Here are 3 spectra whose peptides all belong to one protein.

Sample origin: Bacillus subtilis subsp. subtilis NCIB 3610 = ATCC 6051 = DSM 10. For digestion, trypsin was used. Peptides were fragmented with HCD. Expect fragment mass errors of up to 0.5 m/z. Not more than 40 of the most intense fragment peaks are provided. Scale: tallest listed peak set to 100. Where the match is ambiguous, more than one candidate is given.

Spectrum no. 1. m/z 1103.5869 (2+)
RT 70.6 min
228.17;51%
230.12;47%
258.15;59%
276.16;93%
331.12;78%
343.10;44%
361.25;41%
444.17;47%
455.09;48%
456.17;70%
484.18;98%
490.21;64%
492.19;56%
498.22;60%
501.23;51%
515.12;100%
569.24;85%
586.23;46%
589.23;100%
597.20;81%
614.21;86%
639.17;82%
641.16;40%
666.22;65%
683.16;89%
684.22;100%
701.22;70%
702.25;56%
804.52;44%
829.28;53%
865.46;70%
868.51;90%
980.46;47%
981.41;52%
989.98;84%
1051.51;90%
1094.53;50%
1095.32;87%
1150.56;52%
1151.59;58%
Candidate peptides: {"IDTLRDDIIGLITQFTDEK": "near certain"}
Fragment matches:
m/z 276.16: y2
m/z 492.19: y4
m/z 639.17: y5
m/z 804.52: y14 2+
m/z 829.28: b7
m/z 868.51: y7
m/z 981.41: y8
m/z 1151.59: y10

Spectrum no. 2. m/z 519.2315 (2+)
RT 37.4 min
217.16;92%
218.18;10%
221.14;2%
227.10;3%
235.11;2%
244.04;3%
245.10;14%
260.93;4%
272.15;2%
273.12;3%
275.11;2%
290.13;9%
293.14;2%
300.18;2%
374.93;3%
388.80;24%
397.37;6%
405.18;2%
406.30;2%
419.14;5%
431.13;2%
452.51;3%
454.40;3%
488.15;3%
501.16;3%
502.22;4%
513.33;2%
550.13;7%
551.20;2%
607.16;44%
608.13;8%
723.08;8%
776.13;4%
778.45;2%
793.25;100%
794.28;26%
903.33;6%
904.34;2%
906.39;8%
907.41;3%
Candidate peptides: {"MIWGMEDR": "near certain"}
Fragment matches:
m/z 217.16: a2
m/z 227.10: b2-H2O
m/z 245.10: b2
m/z 272.15: y2-H2O
m/z 273.12: y2-NH3
m/z 290.13: y2
m/z 419.14: y3
m/z 431.13: b3
m/z 488.15: b4
m/z 550.13: y4
m/z 551.20: y4 13C
m/z 607.16: y5
m/z 608.13: y5 13C
m/z 793.25: y6
m/z 794.28: y6 13C
m/z 906.39: y7
m/z 907.41: y7 13C

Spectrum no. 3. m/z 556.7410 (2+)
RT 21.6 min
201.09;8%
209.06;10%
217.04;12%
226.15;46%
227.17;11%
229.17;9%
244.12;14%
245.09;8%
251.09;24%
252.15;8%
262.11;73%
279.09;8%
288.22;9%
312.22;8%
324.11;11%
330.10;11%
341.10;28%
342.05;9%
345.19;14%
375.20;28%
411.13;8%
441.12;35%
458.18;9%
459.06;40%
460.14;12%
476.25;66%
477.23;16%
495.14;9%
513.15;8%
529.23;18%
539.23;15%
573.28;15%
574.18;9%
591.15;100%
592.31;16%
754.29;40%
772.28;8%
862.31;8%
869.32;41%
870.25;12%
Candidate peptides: {"ENDYDTLDK": "near certain"}
Fragment matches:
m/z 226.15: b2-H2O
m/z 244.12: b2
m/z 262.11: y2
m/z 341.10: b3-H2O
m/z 375.20: y3
m/z 476.25: y4
m/z 477.23: y4 13C
m/z 573.28: y5-H2O
m/z 591.15: y5
m/z 592.31: y5 13C
m/z 754.29: y6
m/z 869.32: y7
m/z 870.25: y7 13C

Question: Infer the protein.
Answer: AB hydrolase superfamily protein YfhM (yfhM, O31581).

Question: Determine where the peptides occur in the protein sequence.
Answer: IDTLRDDIIGLITQFTDEK (78-96), ENDYDTLDK (166-174), MIWGMEDR (231-238).

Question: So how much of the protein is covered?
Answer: That is 36 of 286 residues, so 13%.